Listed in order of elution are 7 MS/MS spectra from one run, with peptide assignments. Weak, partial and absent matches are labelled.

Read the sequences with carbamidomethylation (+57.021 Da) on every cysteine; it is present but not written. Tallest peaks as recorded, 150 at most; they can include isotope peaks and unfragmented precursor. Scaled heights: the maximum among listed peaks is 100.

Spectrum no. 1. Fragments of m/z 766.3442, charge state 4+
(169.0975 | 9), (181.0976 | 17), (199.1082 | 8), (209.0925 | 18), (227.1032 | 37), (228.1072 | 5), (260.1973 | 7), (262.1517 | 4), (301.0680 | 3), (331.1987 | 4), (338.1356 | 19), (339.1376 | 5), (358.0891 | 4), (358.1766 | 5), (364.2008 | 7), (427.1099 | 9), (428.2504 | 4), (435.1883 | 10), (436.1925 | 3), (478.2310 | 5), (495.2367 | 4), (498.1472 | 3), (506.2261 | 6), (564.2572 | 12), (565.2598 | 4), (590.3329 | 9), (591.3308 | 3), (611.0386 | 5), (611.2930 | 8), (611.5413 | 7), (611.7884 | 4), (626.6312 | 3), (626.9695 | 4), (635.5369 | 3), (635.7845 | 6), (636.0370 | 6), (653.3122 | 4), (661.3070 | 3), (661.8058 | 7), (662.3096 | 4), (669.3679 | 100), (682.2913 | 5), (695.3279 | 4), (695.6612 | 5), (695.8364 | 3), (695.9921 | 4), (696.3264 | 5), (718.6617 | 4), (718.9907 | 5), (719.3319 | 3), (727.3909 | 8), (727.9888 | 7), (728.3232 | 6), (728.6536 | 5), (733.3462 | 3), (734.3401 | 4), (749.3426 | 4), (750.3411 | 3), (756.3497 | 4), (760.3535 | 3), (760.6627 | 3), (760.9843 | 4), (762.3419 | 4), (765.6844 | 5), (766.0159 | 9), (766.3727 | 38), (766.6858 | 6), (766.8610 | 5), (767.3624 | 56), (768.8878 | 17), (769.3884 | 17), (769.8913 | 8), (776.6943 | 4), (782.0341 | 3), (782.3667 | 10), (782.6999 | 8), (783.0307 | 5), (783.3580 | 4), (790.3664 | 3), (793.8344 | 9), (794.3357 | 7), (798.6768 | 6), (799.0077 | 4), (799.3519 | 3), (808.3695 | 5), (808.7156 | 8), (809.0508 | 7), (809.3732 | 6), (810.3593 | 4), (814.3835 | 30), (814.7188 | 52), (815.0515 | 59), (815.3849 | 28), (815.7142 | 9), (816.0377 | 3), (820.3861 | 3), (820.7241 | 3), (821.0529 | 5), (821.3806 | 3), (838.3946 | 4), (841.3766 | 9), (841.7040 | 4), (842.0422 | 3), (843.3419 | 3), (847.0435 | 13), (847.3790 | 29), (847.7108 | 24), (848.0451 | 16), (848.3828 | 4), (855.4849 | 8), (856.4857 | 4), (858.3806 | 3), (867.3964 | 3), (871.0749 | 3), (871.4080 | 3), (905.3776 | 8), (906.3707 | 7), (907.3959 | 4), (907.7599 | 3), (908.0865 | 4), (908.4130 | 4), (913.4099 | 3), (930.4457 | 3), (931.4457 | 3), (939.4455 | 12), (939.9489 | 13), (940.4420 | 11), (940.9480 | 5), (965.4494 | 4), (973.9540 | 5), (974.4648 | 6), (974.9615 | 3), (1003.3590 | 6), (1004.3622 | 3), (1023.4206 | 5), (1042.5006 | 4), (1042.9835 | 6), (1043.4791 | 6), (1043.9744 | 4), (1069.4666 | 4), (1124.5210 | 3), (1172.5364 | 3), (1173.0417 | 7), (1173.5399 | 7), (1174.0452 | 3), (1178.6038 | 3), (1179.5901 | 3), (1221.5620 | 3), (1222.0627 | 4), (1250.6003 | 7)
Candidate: EPEPAPPYHS(ph)PEDSRDHADKHGCIIK (prob. 85%)
Fragment assignments: 260.1973: y_2 +IK, 590.3329: y_5 +GCI, 727.3909: y_6 +H, 364.2008: y_6++, 855.4849: y_7 +K, 428.2504: y_7++, 1178.6038: y_10 +HAD, 768.8878: y_13++ +SRD, 939.4455: y_16++ +PED, 626.6312: y_16+++, 682.2913: y_17+++ +S(ph), 727.9888: y_18+++ +H, 847.0435: y_21+++ +PPY, 227.1032: b_2 +EP, 930.4457: y_16-H2O++, 973.9540: y_17-H3PO4++, 1042.5006: y_18-H3PO4++, 1172.5364: y_20-H3PO4++, 209.0925: b_2-H2O, 338.1356: b_3-H2O, 435.1883: b_4-H2O, 506.2261: b_5-H2O, 199.1082: a_2, 358.1766: PPY internal, 495.2367: PPYH internal, 228.1072: b_2 isotope, 339.1376: b_3-H2O isotope, 436.1925: b_4-H2O isotope, 591.3308: y_5 isotope, 626.9695: y_16+++ isotope, 728.3232: y_18+++ isotope, 728.6536: y_18+++ 2nd isotope, 769.3884: y_13++ isotope, 769.8913: y_13++ 2nd isotope, 847.3790: y_21+++ isotope, 847.7108: y_21+++ 2nd isotope, 848.0451: y_21+++ 3rd isotope, 856.4857: y_7 isotope, 939.9489: y_16++ isotope, 1173.0417: y_20-H3PO4++ isotope, 1173.5399: y_20-H3PO4++ 2nd isotope, 1174.0452: y_20-H3PO4++ 3rd isotope

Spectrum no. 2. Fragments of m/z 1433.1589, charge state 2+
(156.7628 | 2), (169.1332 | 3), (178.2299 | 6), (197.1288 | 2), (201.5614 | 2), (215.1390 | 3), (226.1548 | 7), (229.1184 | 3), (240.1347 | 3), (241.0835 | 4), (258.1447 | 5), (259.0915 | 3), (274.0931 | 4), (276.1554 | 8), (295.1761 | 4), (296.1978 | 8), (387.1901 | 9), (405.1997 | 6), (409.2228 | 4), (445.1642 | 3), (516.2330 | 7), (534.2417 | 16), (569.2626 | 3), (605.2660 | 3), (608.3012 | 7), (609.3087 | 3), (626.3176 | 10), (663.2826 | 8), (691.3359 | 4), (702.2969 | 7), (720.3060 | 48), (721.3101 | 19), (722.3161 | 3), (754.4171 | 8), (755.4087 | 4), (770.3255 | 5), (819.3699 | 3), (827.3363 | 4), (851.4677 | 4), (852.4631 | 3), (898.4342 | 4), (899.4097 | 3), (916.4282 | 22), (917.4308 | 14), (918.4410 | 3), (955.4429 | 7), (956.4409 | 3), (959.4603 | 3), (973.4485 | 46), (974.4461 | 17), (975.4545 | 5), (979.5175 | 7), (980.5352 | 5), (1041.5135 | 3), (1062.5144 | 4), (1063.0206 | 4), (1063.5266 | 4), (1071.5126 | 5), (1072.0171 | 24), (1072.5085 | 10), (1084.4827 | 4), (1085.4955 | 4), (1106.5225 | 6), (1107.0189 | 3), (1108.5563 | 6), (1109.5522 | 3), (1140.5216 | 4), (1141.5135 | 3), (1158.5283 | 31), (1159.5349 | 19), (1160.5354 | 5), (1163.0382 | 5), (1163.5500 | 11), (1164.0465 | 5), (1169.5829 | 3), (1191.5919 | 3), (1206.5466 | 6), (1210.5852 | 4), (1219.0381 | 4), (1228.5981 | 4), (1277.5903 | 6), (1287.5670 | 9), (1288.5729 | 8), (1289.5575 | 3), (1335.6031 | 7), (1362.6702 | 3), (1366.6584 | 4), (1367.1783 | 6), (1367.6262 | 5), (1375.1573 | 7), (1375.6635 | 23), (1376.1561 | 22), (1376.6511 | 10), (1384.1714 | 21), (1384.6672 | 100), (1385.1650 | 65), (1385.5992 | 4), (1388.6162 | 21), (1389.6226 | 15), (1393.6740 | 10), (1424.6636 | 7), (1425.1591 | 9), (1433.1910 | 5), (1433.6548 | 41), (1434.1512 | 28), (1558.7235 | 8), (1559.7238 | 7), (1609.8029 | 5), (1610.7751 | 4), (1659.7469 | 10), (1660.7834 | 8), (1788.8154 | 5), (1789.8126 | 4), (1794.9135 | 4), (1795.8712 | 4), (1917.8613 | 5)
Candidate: LTVENS(ph)PKQETGITEGQGPVGEEEEK (prob. 99%)
Fragment assignments: 276.1554: y_2 +EK, 405.1997: y_3 +E, 534.2417: y_4 +E, 663.2826: y_5 +E, 720.3060: y_6 +G, 819.3699: y_7 +V, 916.4282: y_8 +P, 973.4485: y_9 +G, 1158.5283: y_11 +GQ, 1287.5670: y_12 +E, 1388.6162: y_13 +T, 1558.7235: y_15 +GI, 1788.8154: y_17 +ET, 1071.5126: y_20++ +PKQ, 215.1390: b_2 +LT, 1206.5466: b_10, 258.1447: y_2-H2O, 387.1901: y_3-H2O, 516.2330: y_4-H2O, 702.2969: y_6-H2O, 955.4429: y_9-H2O, 1084.4827: y_10-NH3, 1140.5216: y_11-H2O, 1062.5144: y_20-H2O++, 1163.0382: y_22-H3PO4++, 197.1288: b_2-H2O, 296.1978: b_3-H2O, 626.3176: b_6-H3PO4, 851.4677: b_8-H3PO4, 979.5175: b_9-H3PO4, 1108.5563: b_10-H3PO4, 1609.8029: b_15-H3PO4, 1384.1714: precursor-H3PO4++, 226.1548: PK internal, 229.1184: VE internal, 241.0835: EE-H2O internal, 259.0915: EE internal, 721.3101: y_6 isotope, 722.3161: y_6 2nd isotope, 917.4308: y_8 isotope, 918.4410: y_8 2nd isotope, 956.4409: y_9-H2O isotope, 974.4461: y_9 isotope, 975.4545: y_9 2nd isotope, 1063.0206: y_20-H2O++ isotope, 1063.5266: y_20-H2O++ 2nd isotope, 1085.4955: y_10-NH3 isotope, 1109.5522: b_10-H3PO4 isotope, 1159.5349: y_11 isotope, 1160.5354: y_11 2nd isotope, 1163.5500: y_22-H3PO4++ isotope, 1164.0465: y_22-H3PO4++ 2nd isotope, 1288.5729: y_12 isotope, 1389.6226: y_13 isotope, 1559.7238: y_15 isotope, 1789.8126: y_17 isotope

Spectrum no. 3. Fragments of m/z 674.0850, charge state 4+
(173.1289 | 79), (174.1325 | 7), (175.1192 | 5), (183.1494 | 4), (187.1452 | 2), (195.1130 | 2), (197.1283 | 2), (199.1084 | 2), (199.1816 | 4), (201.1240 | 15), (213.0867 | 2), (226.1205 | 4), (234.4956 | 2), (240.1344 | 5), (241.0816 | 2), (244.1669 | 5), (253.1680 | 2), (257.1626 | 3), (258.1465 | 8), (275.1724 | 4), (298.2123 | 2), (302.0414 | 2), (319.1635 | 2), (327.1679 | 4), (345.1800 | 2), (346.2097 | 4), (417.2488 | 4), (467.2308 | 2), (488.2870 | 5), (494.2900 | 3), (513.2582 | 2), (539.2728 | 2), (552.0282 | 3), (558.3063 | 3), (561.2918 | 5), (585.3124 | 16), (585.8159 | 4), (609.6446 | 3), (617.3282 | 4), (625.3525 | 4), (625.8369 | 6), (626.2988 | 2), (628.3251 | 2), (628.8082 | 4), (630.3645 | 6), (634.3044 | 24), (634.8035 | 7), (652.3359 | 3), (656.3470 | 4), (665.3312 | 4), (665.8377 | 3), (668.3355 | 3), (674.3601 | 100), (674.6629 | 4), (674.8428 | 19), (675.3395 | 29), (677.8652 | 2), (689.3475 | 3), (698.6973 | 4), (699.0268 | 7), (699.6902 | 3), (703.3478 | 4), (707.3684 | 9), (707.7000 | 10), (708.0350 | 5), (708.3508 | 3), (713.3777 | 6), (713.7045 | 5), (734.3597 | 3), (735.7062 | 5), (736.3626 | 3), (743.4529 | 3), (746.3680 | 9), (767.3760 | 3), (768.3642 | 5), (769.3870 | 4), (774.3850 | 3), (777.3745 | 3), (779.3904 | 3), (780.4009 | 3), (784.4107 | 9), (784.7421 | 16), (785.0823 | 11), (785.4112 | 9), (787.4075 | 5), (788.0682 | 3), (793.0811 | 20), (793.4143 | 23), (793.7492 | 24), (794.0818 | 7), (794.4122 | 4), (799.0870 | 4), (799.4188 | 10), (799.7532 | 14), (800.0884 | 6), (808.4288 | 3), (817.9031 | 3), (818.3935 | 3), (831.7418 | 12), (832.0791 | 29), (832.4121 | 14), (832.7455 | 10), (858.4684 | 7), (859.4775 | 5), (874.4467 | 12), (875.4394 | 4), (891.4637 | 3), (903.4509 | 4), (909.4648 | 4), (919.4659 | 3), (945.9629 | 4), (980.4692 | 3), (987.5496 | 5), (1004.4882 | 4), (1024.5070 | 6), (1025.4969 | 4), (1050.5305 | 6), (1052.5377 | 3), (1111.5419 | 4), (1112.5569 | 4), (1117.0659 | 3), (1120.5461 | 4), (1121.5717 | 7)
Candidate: SIGSLPEREPSASTS(ph)QKDLAAAAAQK (prob. 30%) or SIGSLPEREPSAS(ph)TSQKDLAAAAAQK (prob. 25%) or SIGSLPEREPS(ph)ASTSQKDLAAAAAQK (prob. 20%) or SIGSLPEREPSAST(ph)SQKDLAAAAAQK (prob. 15%)
Fragment assignments (top candidate): 275.1724: y_2 +QK, 346.2097: y_3 +A, 417.2488: y_4 +A, 488.2870: y_5 +A, 630.3645: y_7 +AA, 743.4529: y_8 +L, 858.4684: y_9 +D, 831.7418: y_24+++, 201.1240: b_2 +SI, 258.1465: b_3 +G, 345.1800: b_4 +S, 257.1626: y_2-H2O, 240.1344: b_3-H2O, 327.1679: b_4-H2O, 173.1289: a_2, 174.1325: a_2 isotope, 832.0791: y_24+++ isotope, 832.4121: y_24+++ 2nd isotope, 832.7455: y_24+++ 3rd isotope, 859.4775: y_9 isotope

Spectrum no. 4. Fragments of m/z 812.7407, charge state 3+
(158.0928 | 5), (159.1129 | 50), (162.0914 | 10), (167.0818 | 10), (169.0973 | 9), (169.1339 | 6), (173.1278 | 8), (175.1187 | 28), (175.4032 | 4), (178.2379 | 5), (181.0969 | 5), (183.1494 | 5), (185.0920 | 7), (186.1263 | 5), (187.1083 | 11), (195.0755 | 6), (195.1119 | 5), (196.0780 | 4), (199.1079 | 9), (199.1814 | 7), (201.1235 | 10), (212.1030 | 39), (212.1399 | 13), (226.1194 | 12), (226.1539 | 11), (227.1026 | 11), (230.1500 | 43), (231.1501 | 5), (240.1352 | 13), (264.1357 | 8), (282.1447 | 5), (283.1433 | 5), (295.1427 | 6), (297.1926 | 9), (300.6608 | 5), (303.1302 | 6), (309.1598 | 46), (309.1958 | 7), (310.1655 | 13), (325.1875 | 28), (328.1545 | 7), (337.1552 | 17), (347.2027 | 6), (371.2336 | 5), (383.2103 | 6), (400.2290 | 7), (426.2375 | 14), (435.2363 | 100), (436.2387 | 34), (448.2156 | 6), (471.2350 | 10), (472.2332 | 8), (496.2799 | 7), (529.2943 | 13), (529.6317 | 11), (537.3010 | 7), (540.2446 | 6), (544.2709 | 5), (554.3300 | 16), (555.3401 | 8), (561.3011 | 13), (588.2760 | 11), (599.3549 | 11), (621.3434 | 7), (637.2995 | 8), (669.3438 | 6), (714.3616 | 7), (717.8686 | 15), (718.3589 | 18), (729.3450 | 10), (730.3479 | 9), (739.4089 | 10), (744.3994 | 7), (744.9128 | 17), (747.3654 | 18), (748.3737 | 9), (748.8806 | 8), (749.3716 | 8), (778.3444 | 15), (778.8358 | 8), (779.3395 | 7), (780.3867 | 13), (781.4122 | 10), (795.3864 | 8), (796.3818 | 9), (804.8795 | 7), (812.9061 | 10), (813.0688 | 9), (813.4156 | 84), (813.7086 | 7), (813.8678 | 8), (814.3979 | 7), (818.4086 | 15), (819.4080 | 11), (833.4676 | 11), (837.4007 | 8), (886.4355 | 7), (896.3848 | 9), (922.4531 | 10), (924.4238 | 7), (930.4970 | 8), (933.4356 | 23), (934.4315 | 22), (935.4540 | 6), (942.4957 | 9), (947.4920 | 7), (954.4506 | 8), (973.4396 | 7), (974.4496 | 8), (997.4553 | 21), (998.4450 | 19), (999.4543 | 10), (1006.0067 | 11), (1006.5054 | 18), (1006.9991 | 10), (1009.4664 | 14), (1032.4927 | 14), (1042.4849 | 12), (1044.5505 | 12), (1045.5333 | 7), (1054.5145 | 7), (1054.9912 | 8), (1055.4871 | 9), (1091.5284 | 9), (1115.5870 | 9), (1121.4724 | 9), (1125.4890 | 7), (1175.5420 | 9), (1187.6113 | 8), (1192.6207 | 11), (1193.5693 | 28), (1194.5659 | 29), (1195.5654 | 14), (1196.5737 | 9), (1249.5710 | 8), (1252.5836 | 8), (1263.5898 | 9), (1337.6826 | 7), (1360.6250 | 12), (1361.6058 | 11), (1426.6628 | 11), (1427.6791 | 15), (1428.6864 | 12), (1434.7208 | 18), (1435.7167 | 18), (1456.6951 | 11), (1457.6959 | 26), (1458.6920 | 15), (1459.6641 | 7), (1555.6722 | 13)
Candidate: VTKPNLTKPPS(ph)PVTCVSDPYR (prob. 75%) or VTKPNLT(ph)KPPSPVTCVSDPYR (prob. 15%)
Fragment assignments (top candidate): 175.1187: y_1 +R, 435.2363: y_3 +PY, 637.2995: y_5 +SD, 896.3848: y_7 +CV, 997.4553: y_8 +T, 1193.5693: y_10 +PV, 1054.5145: y_18++, 201.1235: b_2 +VT, 158.0928: y_1-NH3, 718.3589: y_6-H2O, 540.2446: y_9-NH3++, 1175.5420: y_10-H2O, 588.2760: y_10-H2O++, 1456.6951: y_13-H3PO4, 935.4540: b_17-NH3++, 173.1278: a_2, 436.2387: y_3 isotope, 1194.5659: y_10 isotope, 1195.5654: y_10 2nd isotope, 1196.5737: y_10 3rd isotope

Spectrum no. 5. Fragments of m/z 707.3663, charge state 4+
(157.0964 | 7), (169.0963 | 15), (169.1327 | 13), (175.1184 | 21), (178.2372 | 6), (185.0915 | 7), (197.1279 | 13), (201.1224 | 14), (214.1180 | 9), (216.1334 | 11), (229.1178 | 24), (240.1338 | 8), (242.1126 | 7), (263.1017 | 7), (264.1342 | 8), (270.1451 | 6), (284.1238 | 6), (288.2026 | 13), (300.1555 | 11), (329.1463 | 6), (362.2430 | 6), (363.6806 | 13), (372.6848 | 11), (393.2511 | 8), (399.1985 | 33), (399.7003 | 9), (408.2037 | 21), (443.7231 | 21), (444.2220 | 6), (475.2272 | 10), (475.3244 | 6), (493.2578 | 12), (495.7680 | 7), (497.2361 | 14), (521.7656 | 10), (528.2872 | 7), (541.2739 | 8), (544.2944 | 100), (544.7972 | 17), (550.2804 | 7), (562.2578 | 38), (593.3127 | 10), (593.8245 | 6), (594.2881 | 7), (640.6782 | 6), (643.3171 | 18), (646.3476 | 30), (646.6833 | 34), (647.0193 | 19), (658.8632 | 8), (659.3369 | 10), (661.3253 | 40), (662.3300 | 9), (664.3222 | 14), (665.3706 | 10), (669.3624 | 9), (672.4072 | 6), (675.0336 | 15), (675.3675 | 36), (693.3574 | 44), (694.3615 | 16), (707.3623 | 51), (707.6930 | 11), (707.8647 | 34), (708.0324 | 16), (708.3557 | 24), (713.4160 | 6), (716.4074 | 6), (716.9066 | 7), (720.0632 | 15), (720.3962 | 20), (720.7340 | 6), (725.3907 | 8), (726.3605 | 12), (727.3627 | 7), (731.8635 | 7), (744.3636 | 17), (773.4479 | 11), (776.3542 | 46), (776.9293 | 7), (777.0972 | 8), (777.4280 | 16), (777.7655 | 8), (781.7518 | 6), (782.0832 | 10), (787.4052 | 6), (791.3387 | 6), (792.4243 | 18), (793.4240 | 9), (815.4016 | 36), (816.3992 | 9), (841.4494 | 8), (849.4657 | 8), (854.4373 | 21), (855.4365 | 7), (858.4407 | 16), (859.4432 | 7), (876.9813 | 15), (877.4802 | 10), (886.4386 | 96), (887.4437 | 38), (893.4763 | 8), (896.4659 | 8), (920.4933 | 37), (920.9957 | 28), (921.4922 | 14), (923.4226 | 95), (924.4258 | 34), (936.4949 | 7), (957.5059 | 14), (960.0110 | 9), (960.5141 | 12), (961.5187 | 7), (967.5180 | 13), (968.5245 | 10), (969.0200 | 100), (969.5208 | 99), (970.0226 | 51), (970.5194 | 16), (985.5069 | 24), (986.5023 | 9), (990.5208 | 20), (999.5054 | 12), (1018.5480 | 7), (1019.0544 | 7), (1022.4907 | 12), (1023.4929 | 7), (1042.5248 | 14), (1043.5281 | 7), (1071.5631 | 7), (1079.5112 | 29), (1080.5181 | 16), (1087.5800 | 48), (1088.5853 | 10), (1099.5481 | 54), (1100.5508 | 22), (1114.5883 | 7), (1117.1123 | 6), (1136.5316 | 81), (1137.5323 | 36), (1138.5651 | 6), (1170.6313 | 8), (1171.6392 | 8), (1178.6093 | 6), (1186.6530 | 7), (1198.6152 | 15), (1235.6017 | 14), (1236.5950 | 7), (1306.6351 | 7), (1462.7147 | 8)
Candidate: T(ph)SAASPPVVPSAEQPRPIVEEELSKK (prob. 50%) or TSAAS(ph)PPVVPSAEQPRPIVEEELSKK (prob. 25%) or TS(ph)AASPPVVPSAEQPRPIVEEELSKK (prob. 15%)
Fragment assignments (top candidate): 362.2430: y_3 +SKK, 475.3244: y_4 +L, 776.9293: y_13++, 841.4494: y_14++ +E, 876.9813: y_15++ +A, 920.4933: y_16++ +S, 969.0200: y_17++ +P, 646.3476: y_17+++, 1018.5480: y_18++ +V, 777.0972: y_21+++ +PPV, 791.3387: b_8, 960.0110: y_17-H2O++, 960.5141: y_17-NH3++, 242.1126: b_3-H3PO4, 497.2361: b_6-H3PO4, 594.2881: b_7-H3PO4, 693.3574: b_8-H3PO4, 792.4243: b_9-H3PO4, 707.3623: precursor++++, 646.6833: y_17+++ isotope, 647.0193: y_17+++ 2nd isotope, 694.3615: b_8-H3PO4 isotope, 777.4280: y_21+++ isotope, 777.7655: y_21+++ 2nd isotope, 793.4240: b_9-H3PO4 isotope, 877.4802: y_15++ isotope, 920.9957: y_16++ isotope, 921.4922: y_16++ 2nd isotope, 969.5208: y_17++ isotope, 970.0226: y_17++ 2nd isotope, 970.5194: y_17++ 3rd isotope, 1019.0544: y_18++ isotope
Probable co-eluting peptide: RGTGGVDTAAVGGVFDVSNADR (3+, m/z 707.69): 175.1184: y_1, 475.2272: y_4, 528.2872: b_6, 562.2578: y_5, 643.3171: b_7, 661.3253: y_6, 744.3636: b_8, 776.3542: y_7, 815.4016: b_9, 886.4386: b_10, 923.4226: y_8, 985.5069: b_11, 1022.4907: y_9, 1042.5248: b_12, 1079.5112: y_10, 1099.5481: b_13, 1136.5316: y_11, 1198.6152: b_14, 1235.6017: y_12, 1306.6351: y_13

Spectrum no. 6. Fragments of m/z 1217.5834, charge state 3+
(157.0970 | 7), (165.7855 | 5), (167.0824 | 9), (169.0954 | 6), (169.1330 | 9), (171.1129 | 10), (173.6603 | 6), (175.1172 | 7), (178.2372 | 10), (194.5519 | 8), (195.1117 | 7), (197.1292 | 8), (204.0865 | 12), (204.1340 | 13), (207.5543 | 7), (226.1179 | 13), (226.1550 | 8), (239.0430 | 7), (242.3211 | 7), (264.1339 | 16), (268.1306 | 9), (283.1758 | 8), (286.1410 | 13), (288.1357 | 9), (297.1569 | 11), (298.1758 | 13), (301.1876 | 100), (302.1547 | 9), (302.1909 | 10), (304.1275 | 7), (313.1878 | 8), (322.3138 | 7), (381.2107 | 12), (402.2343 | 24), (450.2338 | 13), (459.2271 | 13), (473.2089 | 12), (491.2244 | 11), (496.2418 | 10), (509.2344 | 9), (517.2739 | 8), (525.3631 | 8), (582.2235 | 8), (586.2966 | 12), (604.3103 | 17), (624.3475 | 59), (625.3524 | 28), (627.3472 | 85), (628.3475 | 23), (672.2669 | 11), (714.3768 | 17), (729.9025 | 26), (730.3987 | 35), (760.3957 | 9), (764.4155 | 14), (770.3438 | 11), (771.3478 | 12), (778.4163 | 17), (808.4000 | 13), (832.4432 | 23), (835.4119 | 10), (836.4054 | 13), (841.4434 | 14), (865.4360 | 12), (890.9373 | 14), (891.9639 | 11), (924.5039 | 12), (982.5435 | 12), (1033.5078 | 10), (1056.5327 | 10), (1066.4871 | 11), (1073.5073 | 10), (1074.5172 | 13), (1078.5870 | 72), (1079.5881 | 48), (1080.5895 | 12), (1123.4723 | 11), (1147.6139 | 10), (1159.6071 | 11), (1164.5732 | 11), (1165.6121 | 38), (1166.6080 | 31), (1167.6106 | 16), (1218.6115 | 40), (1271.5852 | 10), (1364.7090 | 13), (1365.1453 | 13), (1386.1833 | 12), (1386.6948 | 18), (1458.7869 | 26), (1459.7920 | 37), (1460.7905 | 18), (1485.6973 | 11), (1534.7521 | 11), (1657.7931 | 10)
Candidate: AMVADNSVGDIESPVTPSTPGS(ph)PPVSPGPLSPGATPGK (prob. 80%)
Fragment assignments: 204.1340: y_2 +GK, 301.1876: y_3 +P, 402.2343: y_4 +T, 627.3472: y_7 +PGA, 714.3768: y_8 +S, 924.5039: y_10 +PL, 1078.5870: y_12 +PG, 1165.6121: y_13 +S, 1458.7869: y_16 +PPV, 729.9025: y_16++, 302.1547: b_3 +AMV, 1073.5073: b_11, 1485.6973: b_15, 283.1758: y_3-H2O, 1147.6139: y_13-H2O, 764.4155: y_17-H3PO4++, 841.4434: y_19-H3PO4++, 891.9639: y_20-H3PO4++, 1074.5172: y_23-H2O++, 672.2669: b_7-NH3, 770.3438: b_8-H2O, 157.0970: VG internal, 169.1330: PV-CO internal, 171.1129: VA internal, 195.1117: PP internal, 197.1292: PV internal, 226.1179: PGA internal, 286.1410: VAD internal, 298.1758: PVT internal, 381.2107: PPVS internal, 302.1909: y_3 isotope, 628.3475: y_7 isotope, 730.3987: y_16++ isotope, 1079.5881: y_12 isotope, 1080.5895: y_12 2nd isotope, 1166.6080: y_13 isotope, 1167.6106: y_13 2nd isotope, 1459.7920: y_16 isotope, 1460.7905: y_16 2nd isotope

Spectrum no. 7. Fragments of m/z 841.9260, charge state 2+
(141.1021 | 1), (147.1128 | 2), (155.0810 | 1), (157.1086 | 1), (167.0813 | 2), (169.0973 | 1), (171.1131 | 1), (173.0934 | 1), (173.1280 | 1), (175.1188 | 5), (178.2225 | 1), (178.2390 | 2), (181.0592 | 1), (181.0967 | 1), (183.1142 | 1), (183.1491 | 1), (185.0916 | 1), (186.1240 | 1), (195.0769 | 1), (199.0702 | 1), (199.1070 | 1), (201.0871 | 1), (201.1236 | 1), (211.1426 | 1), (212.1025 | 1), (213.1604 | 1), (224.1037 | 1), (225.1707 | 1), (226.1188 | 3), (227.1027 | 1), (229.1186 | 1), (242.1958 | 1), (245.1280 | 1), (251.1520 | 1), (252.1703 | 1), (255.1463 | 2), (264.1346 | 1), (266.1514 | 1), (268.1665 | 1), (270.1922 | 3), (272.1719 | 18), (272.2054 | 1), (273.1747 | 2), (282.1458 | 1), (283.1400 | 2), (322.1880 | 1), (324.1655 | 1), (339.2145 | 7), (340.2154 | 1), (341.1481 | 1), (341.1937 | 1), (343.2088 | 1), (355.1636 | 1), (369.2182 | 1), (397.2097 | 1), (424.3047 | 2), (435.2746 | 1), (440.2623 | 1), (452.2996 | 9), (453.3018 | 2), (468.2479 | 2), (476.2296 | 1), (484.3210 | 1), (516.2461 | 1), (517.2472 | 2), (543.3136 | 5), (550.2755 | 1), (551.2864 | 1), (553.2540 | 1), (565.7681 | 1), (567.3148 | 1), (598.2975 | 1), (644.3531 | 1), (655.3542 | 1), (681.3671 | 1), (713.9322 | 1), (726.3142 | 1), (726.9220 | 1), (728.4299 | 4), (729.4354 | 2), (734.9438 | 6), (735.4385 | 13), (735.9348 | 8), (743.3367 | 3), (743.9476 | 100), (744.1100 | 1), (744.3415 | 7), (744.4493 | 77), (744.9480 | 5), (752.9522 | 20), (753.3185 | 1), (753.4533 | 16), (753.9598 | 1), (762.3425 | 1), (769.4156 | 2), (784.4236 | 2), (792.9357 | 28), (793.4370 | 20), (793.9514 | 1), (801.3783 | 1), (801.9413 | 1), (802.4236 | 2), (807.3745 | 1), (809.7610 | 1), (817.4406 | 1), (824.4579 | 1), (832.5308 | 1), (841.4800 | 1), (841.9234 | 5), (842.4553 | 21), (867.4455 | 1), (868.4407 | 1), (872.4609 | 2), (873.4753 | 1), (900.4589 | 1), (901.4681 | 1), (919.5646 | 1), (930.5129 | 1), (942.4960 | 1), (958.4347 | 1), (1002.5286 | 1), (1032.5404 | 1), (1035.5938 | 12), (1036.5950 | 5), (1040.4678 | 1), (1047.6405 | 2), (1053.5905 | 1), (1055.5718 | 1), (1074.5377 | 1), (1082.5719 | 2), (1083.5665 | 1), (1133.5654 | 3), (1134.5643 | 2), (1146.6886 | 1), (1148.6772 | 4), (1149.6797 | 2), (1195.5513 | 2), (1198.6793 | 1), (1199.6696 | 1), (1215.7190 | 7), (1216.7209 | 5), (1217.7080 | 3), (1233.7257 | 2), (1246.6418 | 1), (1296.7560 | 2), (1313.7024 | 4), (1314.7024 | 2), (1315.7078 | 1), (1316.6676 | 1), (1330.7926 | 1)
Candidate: RLS(ph)LPGLLSQVS(ph)PR (prob. 99%)
Fragment assignments: 175.1188: y_1 +R, 272.1719: y_2 +P, 753.3185: y_6, 1133.5654: y_10, 1246.6418: y_11 +L, 270.1922: b_2 +RL, 550.2755: b_4 +S(ph)L, 817.4406: b_7 +PGL, 930.5129: b_8 +L, 157.1086: y_1-H2O, 255.1463: y_2-NH3, 341.1937: y_3-H3PO4, 440.2623: y_4-H3PO4, 655.3542: y_6-H3PO4, 1035.5938: y_10-H3PO4, 1148.6772: y_11-H3PO4, 339.2145: b_3-H3PO4, 452.2996: b_4-H3PO4, 832.5308: b_8-H3PO4, 919.5646: b_9-H3PO4, 1047.6405: b_10-H3PO4, 1146.6886: b_11-H3PO4, 1313.7024: b_12-H3PO4, 242.1958: a_2, 792.9357: precursor-H3PO4++, 841.9234: precursor++, 268.1665: LPG internal, 273.1747: y_2 isotope, 340.2154: b_3-H3PO4 isotope, 453.3018: b_4-H3PO4 isotope, 793.4370: precursor-H3PO4++ isotope, 1036.5950: y_10-H3PO4 isotope, 1134.5643: y_10 isotope, 1149.6797: y_11-H3PO4 isotope, 1314.7024: b_12-H3PO4 isotope, 1315.7078: b_12-H3PO4 2nd isotope

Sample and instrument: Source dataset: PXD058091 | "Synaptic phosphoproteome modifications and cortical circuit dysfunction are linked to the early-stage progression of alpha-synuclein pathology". organism=Mus musculus. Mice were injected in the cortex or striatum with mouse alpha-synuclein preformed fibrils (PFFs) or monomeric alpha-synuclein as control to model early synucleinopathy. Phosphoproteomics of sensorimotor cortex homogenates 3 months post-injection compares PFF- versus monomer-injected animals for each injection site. Conditions of this sample: strain: C57; material: sensorimotor cortex homogenate; treatment: monomeric alpha-synuclein (control); time: 3 months post-injection; extract: phosphopeptide enrichment (PolyMAC). Digestion was done with trypsin. How were the spectra acquired? On Orbitrap Fusion Lumos, using HCD.